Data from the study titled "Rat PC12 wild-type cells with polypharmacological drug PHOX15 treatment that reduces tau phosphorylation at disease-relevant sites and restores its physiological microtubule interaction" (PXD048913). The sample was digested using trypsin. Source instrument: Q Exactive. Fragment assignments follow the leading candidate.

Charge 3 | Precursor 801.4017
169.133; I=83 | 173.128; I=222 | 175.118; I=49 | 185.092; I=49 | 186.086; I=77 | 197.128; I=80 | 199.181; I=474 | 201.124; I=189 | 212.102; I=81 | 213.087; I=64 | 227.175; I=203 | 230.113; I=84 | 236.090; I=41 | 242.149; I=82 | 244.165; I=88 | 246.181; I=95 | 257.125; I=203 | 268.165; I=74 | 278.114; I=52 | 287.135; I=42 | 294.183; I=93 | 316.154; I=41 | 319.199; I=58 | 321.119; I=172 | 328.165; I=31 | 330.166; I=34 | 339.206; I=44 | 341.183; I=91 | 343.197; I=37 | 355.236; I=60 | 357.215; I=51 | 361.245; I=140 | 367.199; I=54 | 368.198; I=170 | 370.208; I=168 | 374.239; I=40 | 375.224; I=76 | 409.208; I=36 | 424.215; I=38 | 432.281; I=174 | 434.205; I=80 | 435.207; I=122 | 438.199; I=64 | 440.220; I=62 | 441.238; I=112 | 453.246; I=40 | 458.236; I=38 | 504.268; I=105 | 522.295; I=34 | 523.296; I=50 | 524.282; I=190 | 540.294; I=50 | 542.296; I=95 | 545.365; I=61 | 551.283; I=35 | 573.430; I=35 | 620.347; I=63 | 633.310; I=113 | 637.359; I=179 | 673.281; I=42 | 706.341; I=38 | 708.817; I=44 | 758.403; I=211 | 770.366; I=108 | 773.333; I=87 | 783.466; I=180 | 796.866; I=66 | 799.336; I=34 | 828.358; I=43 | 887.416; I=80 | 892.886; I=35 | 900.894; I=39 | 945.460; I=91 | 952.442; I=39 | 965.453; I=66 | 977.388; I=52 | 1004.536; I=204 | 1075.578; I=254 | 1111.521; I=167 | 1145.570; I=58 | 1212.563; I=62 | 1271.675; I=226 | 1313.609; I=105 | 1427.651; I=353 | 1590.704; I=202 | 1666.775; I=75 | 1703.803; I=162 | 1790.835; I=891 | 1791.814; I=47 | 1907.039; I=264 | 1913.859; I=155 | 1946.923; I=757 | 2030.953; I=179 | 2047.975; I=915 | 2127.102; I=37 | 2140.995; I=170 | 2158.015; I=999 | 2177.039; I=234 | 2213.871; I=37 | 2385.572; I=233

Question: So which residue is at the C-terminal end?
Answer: Lysine (K).

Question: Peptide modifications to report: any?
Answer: Nope.

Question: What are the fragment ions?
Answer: y2 +VK (246.181); y3 +E (375.224); y4 +E (504.268); y5 +E (633.310); y6 +H (770.366); y9 +HGF (1111.521); y10 +T (1212.563); y11 +T (1313.609); y12 +N (1427.651); y13 +Y (1590.704); y14 +L (1703.803); y15 +S (1790.835); y16^2 +V (945.460); y17 +G (1946.923); y18 +T (2047.975); b2 +IL (227.175); b3 +Q (355.236); y3-H2O (357.215); y15-NH3^2 (887.416); y17-NH3^2 (965.453); y18-NH3 (2030.953); y19-H2O (2158.015); a2 (199.181); int(QT-H2O) (212.102); int(QT) (230.113); int(LQ) (242.149); int(YN) (278.114); int(QTG) (287.135); int(LQT) (343.197)

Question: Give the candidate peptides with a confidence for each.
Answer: ILQTGVSLYNTTHGFHEEEVK, near certain
Looks chimeric with: SLEPVAGQLSNSVATK (2+), giving b2 (201.124); y3 (319.199); b3 (330.166); y10 (1004.536); y11 (1075.578)